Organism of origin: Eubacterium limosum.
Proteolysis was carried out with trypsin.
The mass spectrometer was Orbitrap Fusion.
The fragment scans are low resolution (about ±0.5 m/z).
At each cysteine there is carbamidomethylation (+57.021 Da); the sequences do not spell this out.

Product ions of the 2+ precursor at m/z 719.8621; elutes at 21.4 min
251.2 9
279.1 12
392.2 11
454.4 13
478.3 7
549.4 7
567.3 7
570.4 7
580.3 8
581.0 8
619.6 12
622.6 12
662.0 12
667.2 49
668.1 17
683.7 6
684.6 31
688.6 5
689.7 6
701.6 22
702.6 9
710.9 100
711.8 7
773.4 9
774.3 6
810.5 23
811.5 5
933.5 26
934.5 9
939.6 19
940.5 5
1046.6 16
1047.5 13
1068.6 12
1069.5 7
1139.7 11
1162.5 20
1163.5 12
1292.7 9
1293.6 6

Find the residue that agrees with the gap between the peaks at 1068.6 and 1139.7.
The residue mass of alanine (A) is 71.0, which matches the gap of 71.1.

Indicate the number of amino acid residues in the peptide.
14 amino acid residues.

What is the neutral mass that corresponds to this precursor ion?
1437.710 Da, i.e. (m/z − 1.00728) × 2.

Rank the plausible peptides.
EAVAEEGGEIGHLK
Posterior probability: 99%
Not ruled out: nothing close

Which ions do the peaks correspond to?
710.9: precursor-H2O++, 810.5: y8, 939.6: y9, 454.4: y4, 1068.6: y10, 1139.7: y11, 1292.7: b13, 567.3: y5, 570.4: y11++, 549.4: y5-H2O, 1069.5: y10 M+1, 1293.6: b13 M+1, 940.5: y9 M+1, 811.5: y8 M+1

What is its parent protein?
GTP-binding protein (PTZ04_03995, A0ABT5UKH2), residues 259 to 272 (shared; other genes: 2).

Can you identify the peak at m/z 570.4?
It is y11++ at m/z 570.4: the last 11 residues (AEEGGEIGHLK), charge 2+.